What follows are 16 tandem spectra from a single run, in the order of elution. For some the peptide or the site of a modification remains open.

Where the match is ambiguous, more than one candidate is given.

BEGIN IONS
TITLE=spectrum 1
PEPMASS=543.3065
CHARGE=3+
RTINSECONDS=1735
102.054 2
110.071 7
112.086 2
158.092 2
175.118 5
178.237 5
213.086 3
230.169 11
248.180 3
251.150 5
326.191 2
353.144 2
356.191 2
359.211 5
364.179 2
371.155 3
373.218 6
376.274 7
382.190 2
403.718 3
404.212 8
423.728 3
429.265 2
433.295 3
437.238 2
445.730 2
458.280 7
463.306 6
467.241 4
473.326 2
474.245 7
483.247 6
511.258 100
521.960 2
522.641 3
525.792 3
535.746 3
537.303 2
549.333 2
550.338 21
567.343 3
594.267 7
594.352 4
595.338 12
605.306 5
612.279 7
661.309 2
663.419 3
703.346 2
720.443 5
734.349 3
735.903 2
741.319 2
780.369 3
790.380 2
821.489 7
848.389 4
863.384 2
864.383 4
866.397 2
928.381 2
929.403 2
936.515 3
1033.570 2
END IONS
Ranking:
#1 (tmt)-Q(deam)VHPDTGISSK(tmt), 99%
Annotated peaks:
* 376.274 = y_1 +K(tmt)
* 463.306 = y_2 +S
* 550.338 = y_3 +S
* 663.419 = y_4 +I
* 720.443 = y_5 +G
* 821.489 = y_6 +T
* 936.515 = y_7 +D
* 1033.570 = y_8 +P
* 359.211 = b_1 +(tmt)-Q(deam)
* 458.280 = b_2 +V
* 595.338 = b_3 +H
* 404.212 = b_5(2+) +PD
* 483.247 = b_7(2+) +TG
* 445.730 = b_6-H2O(2+)
* 474.245 = b_7-H2O(2+)
* 567.343 = a_3
* 537.303 = precursor-H2O(3+)
* 371.155 = int. PDTG
* 110.071 = immonium H
* 230.169 = tag ion

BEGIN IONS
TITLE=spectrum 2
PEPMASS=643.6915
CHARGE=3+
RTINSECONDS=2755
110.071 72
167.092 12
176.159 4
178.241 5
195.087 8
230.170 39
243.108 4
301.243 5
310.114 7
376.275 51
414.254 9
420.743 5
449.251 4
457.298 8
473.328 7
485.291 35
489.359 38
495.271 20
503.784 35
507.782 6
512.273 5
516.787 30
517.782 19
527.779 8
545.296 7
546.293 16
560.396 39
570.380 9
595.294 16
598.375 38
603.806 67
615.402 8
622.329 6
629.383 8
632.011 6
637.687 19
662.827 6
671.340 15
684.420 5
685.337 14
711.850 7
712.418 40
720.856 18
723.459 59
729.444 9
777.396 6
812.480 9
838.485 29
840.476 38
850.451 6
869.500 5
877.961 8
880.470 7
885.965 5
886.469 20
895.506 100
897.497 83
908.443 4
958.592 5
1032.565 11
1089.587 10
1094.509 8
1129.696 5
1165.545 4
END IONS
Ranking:
#1 (tmt)-PSAINQGHGDYALK(tmt), 99%
From protein: Aminopeptidase N (ANPEP, P79171)
Annotated peaks:
* 376.275 = y_1 +K(tmt)
* 489.359 = y_2 +L
* 560.396 = y_3 +A
* 723.459 = y_4 +Y
* 838.485 = y_5 +D
* 895.506 = y_6 +G
* 1032.565 = y_7 +H
* 516.787 = y_7(2+)
* 1089.587 = y_8 +G
* 545.296 = y_8(2+)
* 414.254 = b_2 +(tmt)-PS
* 485.291 = b_3 +A
* 598.375 = b_4 +I
* 712.418 = b_5 +N
* 840.476 = b_6 +Q
* 897.497 = b_7 +G
* 517.782 = b_8(2+) +H
* 546.293 = b_9(2+) +G
* 603.806 = b_10(2+) +D
* 685.337 = b_11(2+) +Y
* 720.856 = b_12(2+) +A
* 777.396 = b_13(2+) +L
* 507.782 = y_7-H2O(2+)
* 880.470 = b_7-NH3
* 595.294 = b_10-NH3(2+)
* 711.850 = b_12-H2O(2+)
* 457.298 = a_3
* 570.380 = a_4
* 684.420 = a_5
* 812.480 = a_6
* 869.500 = a_7
* 637.687 = precursor-H2O(3+)
* 167.092 = int. GH-CO
* 195.087 = int. GH
* 243.108 = int. NQ
* 310.114 = int. HGD
* 110.071 = immonium H
* 230.170 = tag ion

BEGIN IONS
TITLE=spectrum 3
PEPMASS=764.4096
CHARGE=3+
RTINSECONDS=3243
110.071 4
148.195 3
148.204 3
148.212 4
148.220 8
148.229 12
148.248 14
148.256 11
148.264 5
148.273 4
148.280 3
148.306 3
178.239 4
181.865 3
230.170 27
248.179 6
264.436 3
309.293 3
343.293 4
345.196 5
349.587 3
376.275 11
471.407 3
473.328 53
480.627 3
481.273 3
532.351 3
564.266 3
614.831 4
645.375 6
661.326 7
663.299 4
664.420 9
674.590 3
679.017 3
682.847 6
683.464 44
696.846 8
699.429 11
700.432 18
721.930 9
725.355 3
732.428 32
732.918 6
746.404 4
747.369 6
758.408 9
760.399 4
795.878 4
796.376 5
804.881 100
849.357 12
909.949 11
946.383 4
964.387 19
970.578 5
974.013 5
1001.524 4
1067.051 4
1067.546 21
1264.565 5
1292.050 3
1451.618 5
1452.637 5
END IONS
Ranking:
#1 (tmt)-N(deam)SC(cam)AADDK(tmt)ATDPLPK(tmt), 99%
From protein: Glycine amidinotransferase (GATM, A0ABI8A4C5)
Annotated peaks:
* 376.275 = y_1 +K(tmt)
* 473.328 = y_2 +P
* 683.464 = y_4 +PL
* 970.578 = y_7 +ATD
* 664.420 = y_8(2+) +K(tmt)
* 721.930 = y_9(2+) +D
* 974.013 = y_14(2+)
* 345.196 = b_1 +(tmt)-N(deam)
* 663.299 = b_4 +SC(cam)A
* 849.357 = b_6 +AD
* 964.387 = b_7 +D
* 661.326 = b_8(2+) +K(tmt)
* 696.846 = b_9(2+) +A
* 747.369 = b_10(2+) +T
* 804.881 = b_11(2+) +D
* 909.949 = b_13(2+) +PL
* 946.383 = b_7-H2O
* 795.878 = b_11-H2O(2+)
* 564.266 = a_3
* 758.408 = precursor-H2O(3+)
* 645.375 = int. DK(tmt)AT
* 230.170 = tag ion
* 796.376 = b_11-H2O(2+) isotope

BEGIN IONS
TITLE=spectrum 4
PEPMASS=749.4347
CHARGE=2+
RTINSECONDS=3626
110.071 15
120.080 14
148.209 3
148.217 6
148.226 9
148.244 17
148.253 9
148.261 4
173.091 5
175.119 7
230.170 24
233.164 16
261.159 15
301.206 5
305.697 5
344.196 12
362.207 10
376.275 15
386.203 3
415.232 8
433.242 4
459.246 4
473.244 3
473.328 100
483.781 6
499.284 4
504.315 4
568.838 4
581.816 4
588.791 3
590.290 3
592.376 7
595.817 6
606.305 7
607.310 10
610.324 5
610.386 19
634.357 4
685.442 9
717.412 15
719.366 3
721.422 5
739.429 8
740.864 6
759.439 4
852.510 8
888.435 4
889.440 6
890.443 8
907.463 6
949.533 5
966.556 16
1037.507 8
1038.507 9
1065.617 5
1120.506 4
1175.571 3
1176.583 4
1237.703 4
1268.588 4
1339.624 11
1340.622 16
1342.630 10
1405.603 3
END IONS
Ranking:
#1 FLTAVNLEHPK(tmt), 99%
From protein: DSBA-like thioredoxin domain-containing protein (GSTK1, A0ABI7Y9V5)
Annotated peaks:
* 376.275 = y_1 +K(tmt)
* 473.328 = y_2 +P
* 610.386 = y_3 +H
* 739.429 = y_4 +E
* 852.510 = y_5 +L
* 966.556 = y_6 +N
* 483.781 = y_6(2+)
* 1065.617 = y_7 +V
* 568.838 = y_8(2+) +A
* 1237.703 = y_9 +T
* 261.159 = b_2 +FL
* 362.207 = b_3 +T
* 433.242 = b_4 +A
* 759.439 = b_7 +VNL
* 592.376 = y_3-H2O
* 721.422 = y_4-H2O
* 949.533 = y_6-NH3
* 344.196 = b_3-H2O
* 415.232 = b_4-H2O
* 233.164 = a_2
* 173.091 = int. TA
* 386.203 = int. TAVN
* 110.071 = immonium H
* 120.080 = immonium F
* 230.170 = tag ion

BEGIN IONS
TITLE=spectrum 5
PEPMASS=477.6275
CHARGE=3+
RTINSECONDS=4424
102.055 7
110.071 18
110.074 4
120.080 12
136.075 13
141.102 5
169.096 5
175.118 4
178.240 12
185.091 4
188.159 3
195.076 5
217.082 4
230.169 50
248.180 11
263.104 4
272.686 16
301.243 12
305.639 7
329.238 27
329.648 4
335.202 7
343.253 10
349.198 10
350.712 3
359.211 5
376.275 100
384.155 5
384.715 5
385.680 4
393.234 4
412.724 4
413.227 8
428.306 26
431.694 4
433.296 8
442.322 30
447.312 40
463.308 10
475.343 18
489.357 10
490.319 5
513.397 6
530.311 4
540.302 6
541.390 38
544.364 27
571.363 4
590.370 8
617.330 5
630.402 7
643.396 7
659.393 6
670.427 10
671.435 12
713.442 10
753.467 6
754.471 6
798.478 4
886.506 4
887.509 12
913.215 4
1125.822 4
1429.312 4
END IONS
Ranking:
#1 (tmt)-VLVETDPAK(tmt) via the M+1 peak, 99%
From protein: Enoyl-CoA delta isomerase 1 (ECI1, A0ABI7WFY7)
Annotated peaks:
* 376.275 = y_1 +K(tmt)
* 447.312 = y_2 +A
* 544.364 = y_3 +P
* 272.686 = y_3(2+)
* 659.393 = y_4 +D
* 329.238 = b_1 +(tmt)-V
* 442.322 = b_2 +L
* 541.390 = b_3 +V
* 670.427 = b_4 +E
* 886.506 = b_6 +TD
* 753.467 = b_5-H2O
* 301.243 = a_1
* 513.397 = a_3
* 141.102 = int. PA-CO
* 169.096 = int. PA
* 217.082 = int. TD
* 102.055 = immonium E
* 230.169 = tag ion
* 671.435 = b_4 isotope
* 754.471 = b_5-H2O isotope
* 887.509 = b_6 isotope

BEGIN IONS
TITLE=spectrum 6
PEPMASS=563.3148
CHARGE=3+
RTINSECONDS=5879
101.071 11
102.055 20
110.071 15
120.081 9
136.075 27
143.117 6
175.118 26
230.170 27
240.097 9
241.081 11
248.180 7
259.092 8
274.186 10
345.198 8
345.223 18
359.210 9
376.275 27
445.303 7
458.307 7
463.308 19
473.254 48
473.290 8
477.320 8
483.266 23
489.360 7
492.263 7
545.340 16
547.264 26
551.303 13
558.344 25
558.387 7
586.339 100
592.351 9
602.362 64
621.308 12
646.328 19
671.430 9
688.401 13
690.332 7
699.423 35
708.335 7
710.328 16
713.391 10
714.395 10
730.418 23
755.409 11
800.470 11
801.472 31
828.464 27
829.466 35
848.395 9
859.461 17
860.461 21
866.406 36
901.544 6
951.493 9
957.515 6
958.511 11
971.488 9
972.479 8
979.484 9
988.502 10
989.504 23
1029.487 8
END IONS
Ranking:
#1 (tmt)-ENLLEEQGSIAVR via the M+1 peak, 99%
From protein: Spectrin alpha, non-erythrocytic 1 (SPTAN1, A0ABI8AFI9)
Annotated peaks:
* 175.118 = y_1 +R
* 274.186 = y_2 +V
* 345.223 = y_3 +A
* 458.307 = y_4 +I
* 545.340 = y_5 +S
* 602.362 = y_6 +G
* 730.418 = y_7 +Q
* 859.461 = y_8 +E
* 988.502 = y_9 +E
* 551.303 = y_10(2+) +L
* 359.210 = b_1 +(tmt)-E
* 473.254 = b_2 +N
* 586.339 = b_3 +L
* 699.423 = b_4 +L
* 828.464 = b_5 +E
* 957.515 = b_6 +E
* 713.391 = y_7-NH3
* 558.344 = a_3
* 671.430 = a_4
* 800.470 = a_5
* 241.081 = int. EE-H2O
* 259.092 = int. EE
* 101.071 = immonium Q
* 102.055 = immonium E
* 230.170 = tag ion
* 714.395 = y_7-NH3 isotope
* 801.472 = a_5 isotope
* 829.466 = b_5 isotope
* 860.461 = y_8 isotope
* 958.511 = b_6 isotope
* 989.504 = y_9 isotope

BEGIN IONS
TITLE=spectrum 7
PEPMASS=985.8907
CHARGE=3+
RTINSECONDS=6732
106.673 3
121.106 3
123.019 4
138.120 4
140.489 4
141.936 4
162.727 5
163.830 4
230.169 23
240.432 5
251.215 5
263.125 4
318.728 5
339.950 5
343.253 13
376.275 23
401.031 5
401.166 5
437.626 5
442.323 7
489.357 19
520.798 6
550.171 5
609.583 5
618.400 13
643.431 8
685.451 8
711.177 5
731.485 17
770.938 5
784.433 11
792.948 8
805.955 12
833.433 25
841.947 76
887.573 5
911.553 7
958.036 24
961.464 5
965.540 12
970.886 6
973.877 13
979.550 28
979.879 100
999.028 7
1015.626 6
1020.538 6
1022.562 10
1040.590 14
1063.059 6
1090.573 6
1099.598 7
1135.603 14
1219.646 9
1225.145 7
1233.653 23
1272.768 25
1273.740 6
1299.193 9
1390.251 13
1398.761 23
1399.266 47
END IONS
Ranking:
#1 (tmt)-IVSRPEELREEDVGTGAGVLEIK(tmt) via the M+1 peak, 99%
From protein: T-complex protein 1 subunit gamma (CCT3, A0ABI7XF76)
Annotated peaks:
* 376.275 = y_1 +K(tmt)
* 489.357 = y_2 +I
* 618.400 = y_3 +E
* 731.485 = y_4 +L
* 887.573 = y_6 +GV
* 1015.626 = y_8 +GA
* 1272.768 = y_11 +VGT
* 958.036 = y_16(2+)
* 1022.562 = y_17(2+) +E
* 1135.603 = y_19(2+) +PE
* 343.253 = b_1 +(tmt)-I
* 442.323 = b_2 +V
* 685.451 = b_4 +SR
* 911.553 = b_6 +PE
* 1040.590 = b_7 +E
* 520.798 = b_7(2+)
* 784.433 = b_11(2+)
* 841.947 = b_12(2+) +D
* 999.028 = b_16(2+)
* 1063.059 = b_18(2+) +AG
* 1233.653 = b_21(2+) +VLE
* 833.433 = b_12-NH3(2+)
* 1225.145 = b_21-NH3(2+)
* 979.550 = precursor-H2O(3+)
* 979.879 = precursor-NH3(3+)
* 401.166 = int. EDVG
* 230.169 = tag ion

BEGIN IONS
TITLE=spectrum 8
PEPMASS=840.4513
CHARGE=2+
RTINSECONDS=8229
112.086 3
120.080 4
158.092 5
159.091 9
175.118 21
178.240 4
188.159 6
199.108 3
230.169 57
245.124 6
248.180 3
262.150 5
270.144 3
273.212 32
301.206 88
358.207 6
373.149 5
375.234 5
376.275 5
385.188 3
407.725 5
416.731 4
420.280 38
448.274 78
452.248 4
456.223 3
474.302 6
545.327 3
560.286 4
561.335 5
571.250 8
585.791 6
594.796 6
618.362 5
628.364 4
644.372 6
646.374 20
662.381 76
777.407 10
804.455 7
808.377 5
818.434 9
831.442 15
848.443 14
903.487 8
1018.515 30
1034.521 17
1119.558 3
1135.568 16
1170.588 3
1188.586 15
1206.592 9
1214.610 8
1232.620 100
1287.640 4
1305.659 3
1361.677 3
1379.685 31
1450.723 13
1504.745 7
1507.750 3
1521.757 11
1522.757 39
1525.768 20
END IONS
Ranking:
#1 (tmt)-AFPTWADTSVLSR, 75%
Annotated peaks:
* 175.118 = y_1 +R
* 262.150 = y_2 +S
* 375.234 = y_3 +L
* 474.302 = y_4 +V
* 561.335 = y_5 +S
* 662.381 = y_6 +T
* 777.407 = y_7 +D
* 848.443 = y_8 +A
* 1034.521 = y_9 +W
* 1135.568 = y_10 +T
* 1232.620 = y_11 +P
* 1379.685 = y_12 +F
* 301.206 = b_1 +(tmt)-A
* 448.274 = b_2 +F
* 545.327 = b_3 +P
* 646.374 = b_4 +T
* 903.487 = b_6 +WA
* 1018.515 = b_7 +D
* 1119.558 = b_8 +T
* 1206.592 = b_9 +S
* 1305.659 = b_10 +V
* 158.092 = y_1-NH3
* 245.124 = y_2-NH3
* 358.207 = y_3-NH3
* 644.372 = y_6-H2O
* 1214.610 = y_11-H2O
* 1361.677 = y_12-H2O
* 628.364 = b_4-H2O
* 1188.586 = b_9-H2O
* 1287.640 = b_10-H2O
* 273.212 = a_1
* 420.280 = a_2
* 831.442 = precursor-H2O(2+)
* 199.108 = int. PT
* 373.149 = int. WAD
* 385.188 = int. PTW
* 456.223 = int. PTWA
* 571.250 = int. PTWAD
* 112.086 = immonium R-NH3
* 120.080 = immonium F
* 159.091 = immonium W
* 230.169 = tag ion

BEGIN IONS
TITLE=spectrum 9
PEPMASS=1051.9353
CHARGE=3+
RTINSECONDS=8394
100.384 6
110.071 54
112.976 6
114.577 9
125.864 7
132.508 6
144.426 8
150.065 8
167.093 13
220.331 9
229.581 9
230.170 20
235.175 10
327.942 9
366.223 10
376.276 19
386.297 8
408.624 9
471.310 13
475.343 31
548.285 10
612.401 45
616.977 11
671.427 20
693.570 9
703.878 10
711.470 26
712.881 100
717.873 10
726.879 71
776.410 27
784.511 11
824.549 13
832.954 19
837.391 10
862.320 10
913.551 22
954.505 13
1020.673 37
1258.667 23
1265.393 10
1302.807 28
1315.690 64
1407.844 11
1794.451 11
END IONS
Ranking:
#1 (tmt)-LQVTLETEDGHVLWGPQPVLVHVK(tmt) via the M+1 peak, 99%
From protein: Cadherin domain-containing protein (CDH16, A0ABI7W4K3)
Annotated peaks:
* 376.276 = y_1 +K(tmt)
* 475.343 = y_2 +V
* 612.401 = y_3 +H
* 711.470 = y_4 +V
* 824.549 = y_5 +L
* 1020.673 = y_7 +PV
* 1302.807 = y_10 +GPQ
* 471.310 = b_2 +(tmt)-LQ
* 671.427 = b_4 +VT
* 784.511 = b_5 +L
* 913.551 = b_6 +E
* 1258.667 = b_9 +TED
* 1315.690 = b_10 +G
* 726.879 = b_11(2+) +H
* 776.410 = b_12(2+) +V
* 832.954 = b_13(2+) +L
* 954.505 = b_15(2+) +WG
* 717.873 = b_11-H2O(2+)
* 110.071 = immonium H
* 230.170 = tag ion

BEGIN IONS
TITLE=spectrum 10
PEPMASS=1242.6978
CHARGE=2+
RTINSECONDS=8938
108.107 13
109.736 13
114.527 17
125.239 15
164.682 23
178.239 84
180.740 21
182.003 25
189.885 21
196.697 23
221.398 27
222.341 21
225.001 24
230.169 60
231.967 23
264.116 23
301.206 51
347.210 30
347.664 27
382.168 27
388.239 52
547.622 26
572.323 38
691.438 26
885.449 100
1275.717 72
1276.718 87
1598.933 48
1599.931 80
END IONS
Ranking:
#1 (tmt)-ASPSPTDPIIPAVPIGPPPAGFR via the M+1 peak, 60%
Annotated peaks:
* 1275.717 = y_13
* 1598.933 = y_16 +PII
* 301.206 = b_1 +(tmt)-A
* 388.239 = b_2 +S
* 572.323 = b_4 +PS
* 885.449 = b_7 +PTD
* 230.169 = tag ion
* 1276.718 = y_13 isotope
* 1599.931 = y_16 isotope

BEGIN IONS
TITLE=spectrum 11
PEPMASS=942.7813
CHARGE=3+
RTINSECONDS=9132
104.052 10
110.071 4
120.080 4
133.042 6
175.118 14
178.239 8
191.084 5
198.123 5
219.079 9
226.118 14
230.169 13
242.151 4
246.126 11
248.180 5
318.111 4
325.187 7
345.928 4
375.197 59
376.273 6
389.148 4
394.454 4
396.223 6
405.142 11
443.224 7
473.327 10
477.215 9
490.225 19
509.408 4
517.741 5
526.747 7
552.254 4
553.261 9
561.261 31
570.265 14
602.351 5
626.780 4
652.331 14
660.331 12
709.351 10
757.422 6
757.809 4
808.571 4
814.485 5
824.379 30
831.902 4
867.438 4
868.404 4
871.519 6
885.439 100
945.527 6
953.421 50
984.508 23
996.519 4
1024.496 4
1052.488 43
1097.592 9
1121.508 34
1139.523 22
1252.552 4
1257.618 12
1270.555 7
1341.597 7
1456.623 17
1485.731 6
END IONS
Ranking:
#1 (tmt)-YC(cam)VGDEVSMADLC(cam)LVPQVAN(deam)AER, 99%
From protein: maleylacetoacetate isomerase (GSTZ1, A0ABI7ZPM4)
Annotated peaks:
* 175.118 = y_1 +R
* 375.197 = y_3 +AE
* 490.225 = y_4 +N(deam)
* 561.261 = y_5 +A
* 660.331 = y_6 +V
* 885.439 = y_8 +PQ
* 443.224 = y_8(2+)
* 984.508 = y_9 +V
* 1097.592 = y_10 +L
* 1257.618 = y_11 +C(cam)
* 1485.731 = y_13 +DL
* 553.261 = b_2 +(tmt)-YC(cam)
* 652.331 = b_3 +V
* 709.351 = b_4 +G
* 824.379 = b_5 +D
* 953.421 = b_6 +E
* 1052.488 = b_7 +V
* 1139.523 = b_8 +S
* 1270.555 = b_9 +M
* 1341.597 = b_10 +A
* 1456.623 = b_11 +D
* 1121.508 = b_8-H2O
* 1252.552 = b_9-H2O
* 1024.496 = a_7
* 191.084 = int. SM-CO
* 198.123 = int. PQ-CO
* 219.079 = int. SM
* 226.118 = int. PQ
* 318.111 = int. MAD
* 325.187 = int. VPQ
* 389.148 = int. DLC(cam)
* 396.223 = int. PQVA
* 405.142 = int. SMAD
* 104.052 = immonium M
* 133.042 = immonium C(cam)
* 230.169 = tag ion

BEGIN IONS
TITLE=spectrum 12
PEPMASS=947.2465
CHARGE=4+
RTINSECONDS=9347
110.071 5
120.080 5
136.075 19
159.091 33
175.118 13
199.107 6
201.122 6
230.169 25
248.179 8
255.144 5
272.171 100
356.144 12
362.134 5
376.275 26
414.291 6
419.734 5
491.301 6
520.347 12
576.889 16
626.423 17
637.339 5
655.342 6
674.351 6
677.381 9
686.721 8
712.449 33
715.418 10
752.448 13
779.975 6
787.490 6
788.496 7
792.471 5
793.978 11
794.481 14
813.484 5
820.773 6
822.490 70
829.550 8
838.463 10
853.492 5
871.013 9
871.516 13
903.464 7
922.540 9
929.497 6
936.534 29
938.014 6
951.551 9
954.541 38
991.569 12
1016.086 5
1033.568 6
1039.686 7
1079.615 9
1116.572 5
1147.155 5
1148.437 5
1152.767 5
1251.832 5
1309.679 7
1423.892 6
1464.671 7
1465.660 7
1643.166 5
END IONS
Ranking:
#1 (tmt)-EK(tmt)IPIIVGDYGPMWVYPTSTFDC(cam)VVADPR via the M+2 peak, 90%
From protein: Sorting nexin (SNX9, A0ABI7XMS9)
Annotated peaks:
* 175.118 = y_1 +R
* 272.171 = y_2 +P
* 1464.671 = y_13
* 829.550 = b_3 +(tmt)-EK(tmt)I
* 1039.686 = b_5 +PI
* 520.347 = b_5(2+)
* 1152.767 = b_6 +I
* 576.889 = b_6(2+)
* 1251.832 = b_7 +V
* 626.423 = b_7(2+)
* 1423.892 = b_9 +GD
* 712.449 = b_9(2+)
* 793.978 = b_10(2+) +Y
* 822.490 = b_11(2+) +G
* 871.013 = b_12(2+) +P
* 936.534 = b_13(2+) +M
* 255.144 = y_2-NH3
* 813.484 = b_11-H2O(2+)
* 199.107 = int. PT
* 120.080 = immonium F
* 136.075 = immonium Y
* 159.091 = immonium W
* 230.169 = tag ion
* 794.481 = b_10(2+) isotope
* 871.516 = b_12(2+) isotope

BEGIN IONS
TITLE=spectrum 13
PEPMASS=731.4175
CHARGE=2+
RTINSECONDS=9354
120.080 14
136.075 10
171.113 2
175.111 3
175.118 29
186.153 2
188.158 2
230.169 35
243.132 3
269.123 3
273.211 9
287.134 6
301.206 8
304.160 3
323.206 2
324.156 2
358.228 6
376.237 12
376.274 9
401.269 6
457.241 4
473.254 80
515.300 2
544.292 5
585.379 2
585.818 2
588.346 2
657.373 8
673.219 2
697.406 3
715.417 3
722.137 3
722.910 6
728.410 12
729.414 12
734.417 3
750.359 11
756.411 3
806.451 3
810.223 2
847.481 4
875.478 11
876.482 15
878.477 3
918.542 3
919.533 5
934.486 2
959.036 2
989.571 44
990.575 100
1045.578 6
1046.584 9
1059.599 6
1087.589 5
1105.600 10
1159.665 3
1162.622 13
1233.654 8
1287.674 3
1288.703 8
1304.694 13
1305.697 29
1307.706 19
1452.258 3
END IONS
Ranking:
#1 (tmt)-AGN(deam)ALAFLGLER, 99%
From protein: 2-amino-3-carboxymuconate-6-semialdehyde decarboxylase (ACMSD, A0ABI7Y5Y0)
Annotated peaks:
* 175.118 = y_1 +R
* 304.160 = y_2 +E
* 734.417 = y_6
* 918.542 = y_8 +LA
* 989.571 = y_9 +A
* 301.206 = b_1 +(tmt)-A
* 358.228 = b_2 +G
* 473.254 = b_3 +N(deam)
* 544.292 = b_4 +A
* 657.373 = b_5 +L
* 728.410 = b_6 +A
* 875.478 = b_7 +F
* 1045.578 = b_9 +LG
* 287.134 = y_2-NH3
* 457.241 = y_4-NH3
* 273.211 = a_1
* 847.481 = a_7
* 120.080 = immonium F
* 230.169 = tag ion

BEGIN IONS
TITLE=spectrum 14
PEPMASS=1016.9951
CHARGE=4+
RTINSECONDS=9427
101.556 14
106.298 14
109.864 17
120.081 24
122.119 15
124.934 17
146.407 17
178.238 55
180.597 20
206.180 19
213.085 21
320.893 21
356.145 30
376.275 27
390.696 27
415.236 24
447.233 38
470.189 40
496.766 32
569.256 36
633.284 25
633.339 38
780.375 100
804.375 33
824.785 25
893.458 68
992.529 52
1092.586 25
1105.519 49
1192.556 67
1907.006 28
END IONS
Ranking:
#1 (tmt)-ASSTGM(ox)IVMDGVEVPEENVLPDVSGLSGPFGC(cam)LNNAR via the M+1 peak, 55%
Annotated peaks:
* 804.375 = y_7
* 1105.519 = y_10 +GPF
* 1192.556 = y_11 +S
* 633.339 = b_5
* 780.375 = b_6 +M(ox)
* 893.458 = b_7 +I
* 992.529 = b_8 +V
* 213.085 = int. PD
* 356.145 = int. PEE
* 470.189 = int. PEEN
* 569.256 = int. PEENV
* 120.081 = immonium F

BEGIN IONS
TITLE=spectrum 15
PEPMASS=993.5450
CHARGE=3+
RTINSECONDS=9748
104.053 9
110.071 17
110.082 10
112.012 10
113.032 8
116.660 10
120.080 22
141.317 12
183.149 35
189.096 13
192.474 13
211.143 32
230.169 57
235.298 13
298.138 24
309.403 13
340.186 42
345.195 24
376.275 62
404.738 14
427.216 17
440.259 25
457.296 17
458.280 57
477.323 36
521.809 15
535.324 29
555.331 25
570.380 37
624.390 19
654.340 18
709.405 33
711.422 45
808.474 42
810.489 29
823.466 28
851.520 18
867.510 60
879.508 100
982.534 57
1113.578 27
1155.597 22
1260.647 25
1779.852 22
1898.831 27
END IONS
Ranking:
#1 (tmt)-DLPPGVALPLESNLAFMN(deam)GVSFTK(tmt) via the M+2 peak, 90%
From protein: CAF17 C-terminal domain-containing protein (IBA57, A0ABI7ZZ04)
Annotated peaks:
* 376.275 = y_1 +K(tmt)
* 477.323 = y_2 +T
* 624.390 = y_3 +F
* 711.422 = y_4 +S
* 810.489 = y_5 +V
* 867.510 = y_6 +G
* 982.534 = y_7 +N(deam)
* 1113.578 = y_8 +M
* 1260.647 = y_9 +F
* 345.195 = b_1 +(tmt)-D
* 458.280 = b_2 +L
* 555.331 = b_3 +P
* 709.405 = b_5 +PG
* 808.474 = b_6 +V
* 879.508 = b_7 +A
* 851.520 = a_7
* 183.149 = int. LP-CO
* 211.143 = int. LP
* 340.186 = int. PLE
* 427.216 = int. PLES
* 535.324 = int. PPGVAL
* 654.340 = int. PLESNL
* 104.053 = immonium M
* 120.080 = immonium F
* 230.169 = tag ion

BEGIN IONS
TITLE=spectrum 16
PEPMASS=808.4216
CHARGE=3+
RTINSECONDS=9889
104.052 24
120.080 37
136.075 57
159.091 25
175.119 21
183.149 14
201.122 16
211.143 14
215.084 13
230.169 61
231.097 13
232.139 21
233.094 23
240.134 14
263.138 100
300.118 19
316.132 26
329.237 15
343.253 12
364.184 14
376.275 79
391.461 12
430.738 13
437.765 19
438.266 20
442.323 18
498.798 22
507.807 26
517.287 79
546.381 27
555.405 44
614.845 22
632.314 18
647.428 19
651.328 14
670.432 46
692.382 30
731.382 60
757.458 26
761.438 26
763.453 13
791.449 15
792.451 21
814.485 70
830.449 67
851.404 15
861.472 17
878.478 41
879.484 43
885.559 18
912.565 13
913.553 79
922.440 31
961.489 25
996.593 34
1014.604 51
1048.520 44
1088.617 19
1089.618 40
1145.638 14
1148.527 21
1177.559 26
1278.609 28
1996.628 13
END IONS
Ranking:
#1 (tmt)-VLLN(deam)SGVTMTESMVVDWVGR, 99%
From protein: EGF-like domain-containing protein (LRP2, A0ABI8A380)
Annotated peaks:
* 175.119 = y_1 +R
* 232.139 = y_2 +G
* 517.287 = y_4 +WV
* 632.314 = y_5 +D
* 731.382 = y_6 +V
* 830.449 = y_7 +V
* 961.489 = y_8 +M
* 1048.520 = y_9 +S
* 1177.559 = y_10 +E
* 1278.609 = y_11 +T
* 329.237 = b_1 +(tmt)-V
* 442.323 = b_2 +L
* 555.405 = b_3 +L
* 670.432 = b_4 +N(deam)
* 757.458 = b_5 +S
* 814.485 = b_6 +G
* 913.553 = b_7 +V
* 1014.604 = b_8 +T
* 1145.638 = b_9 +M
* 996.593 = b_8-H2O
* 885.559 = a_7
* 201.122 = int. VT
* 215.084 = int. TM-H2O
* 231.097 = int. TE
* 233.094 = int. TM
* 104.052 = immonium M
* 159.091 = immonium W
* 230.169 = tag ion

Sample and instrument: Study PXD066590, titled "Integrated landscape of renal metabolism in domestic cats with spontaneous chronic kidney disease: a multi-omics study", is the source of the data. The sample analysed here came from Felis catus. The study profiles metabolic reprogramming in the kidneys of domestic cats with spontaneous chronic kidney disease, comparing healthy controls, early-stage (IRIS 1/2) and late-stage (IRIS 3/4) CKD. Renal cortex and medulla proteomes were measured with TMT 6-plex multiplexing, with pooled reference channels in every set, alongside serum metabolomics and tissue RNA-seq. The sample: material: kidney cortex. Protease for the digest: trypsin. The instrument in this experiment was Orbitrap Fusion Lumos.